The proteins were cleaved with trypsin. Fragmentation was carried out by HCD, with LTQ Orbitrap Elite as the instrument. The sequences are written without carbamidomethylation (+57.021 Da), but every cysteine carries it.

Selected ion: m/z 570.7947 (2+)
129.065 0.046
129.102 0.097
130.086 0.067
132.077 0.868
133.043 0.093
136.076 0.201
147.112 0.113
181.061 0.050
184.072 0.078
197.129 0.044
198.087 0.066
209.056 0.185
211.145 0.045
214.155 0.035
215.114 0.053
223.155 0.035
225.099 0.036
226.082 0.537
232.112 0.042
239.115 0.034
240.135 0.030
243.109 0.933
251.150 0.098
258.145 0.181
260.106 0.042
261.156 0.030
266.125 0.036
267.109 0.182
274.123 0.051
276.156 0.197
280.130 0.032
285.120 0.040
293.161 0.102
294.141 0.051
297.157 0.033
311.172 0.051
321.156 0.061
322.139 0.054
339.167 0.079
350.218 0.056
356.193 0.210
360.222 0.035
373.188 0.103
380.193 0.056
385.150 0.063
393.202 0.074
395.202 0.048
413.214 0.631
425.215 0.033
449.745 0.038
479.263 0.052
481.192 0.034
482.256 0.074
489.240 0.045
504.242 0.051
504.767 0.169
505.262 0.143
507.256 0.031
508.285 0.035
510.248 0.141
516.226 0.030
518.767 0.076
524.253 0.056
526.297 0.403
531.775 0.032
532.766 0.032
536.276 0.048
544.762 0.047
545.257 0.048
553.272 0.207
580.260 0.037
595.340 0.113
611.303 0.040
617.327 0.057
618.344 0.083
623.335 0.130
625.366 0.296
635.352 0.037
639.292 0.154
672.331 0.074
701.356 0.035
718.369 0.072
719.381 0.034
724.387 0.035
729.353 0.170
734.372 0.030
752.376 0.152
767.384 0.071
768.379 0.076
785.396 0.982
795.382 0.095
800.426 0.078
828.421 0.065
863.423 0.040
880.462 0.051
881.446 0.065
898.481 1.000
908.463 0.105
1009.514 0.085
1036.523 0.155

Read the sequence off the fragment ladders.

The 2+ precursor ion, m/z 570.7947, has neutral mass 1139.575 Da.

Start at 19.018 (water plus a proton) and follow the y series from the C-terminus:
y1 147.112: +128.094 = K
y2 276.156: +129.044 = E
y3 413.214: +137.058 = H
y4 526.297: +113.083 = L/I
y5 625.366: +99.069 = V
y6 785.396: +160.030 = C(+57.02)
y7 898.481: +113.085 = L/I
From the final y ion to the whole peptide (MH+): 242.10 = a mass that would fit N + Q

b ions, from the N-terminus, starting at a proton (1.007):
b2 243.109: +242.102 = a mass that would fit N + Q
b3 356.193: +113.084 = L/I
b4 516.226: +160.033 = C(+57.02)

Partial sequence: [242.102 Da]LCVLHEK. L = Leu or Ile.

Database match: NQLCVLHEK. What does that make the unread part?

242.102: NQ, 242.102 by calculation
Whole peptide: calculated 1139.576 Da, measured 1139.575.

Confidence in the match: confident, 99%
Fragment annotation: {"y1 +K": 147.112, "y2 +E": 276.156, "y3 +H": 413.214, "y4 +L": 526.297, "y5 +V": 625.366, "y6 +C": 785.396, "y6++": 393.202, "y7 +L": 898.481, "y7++": 449.745, "b2 +NQ": 243.109, "b3 +L": 356.193, "b4 +C": 516.226, "y1-H2O": 129.102, "y1-NH3": 130.086, "y2-H2O": 258.145, "y3-H2O": 395.202, "y4-H2O": 508.285, "y6-H2O": 767.384, "y7-H2O": 880.462, "y7-NH3": 881.446, "y8-NH3": 1009.514, "y8-H2O++": 504.767, "y8-NH3++": 505.262, "b2-H2O": 225.099, "b2-NH3": 226.082, "b3-NH3": 339.167, "a2": 215.114, "int LH-CO": 223.155, "int CV-CO": 232.112, "int HE-CO": 239.115, "int LH": 251.150, "int CV": 260.106, "int HE": 267.109, "int LC": 274.123, "int VLH": 350.218, "int LCV": 373.188, "int LHE": 380.193, "int VLHE": 479.263, "int CVLH": 510.248, "immonium C(cam)": 133.043}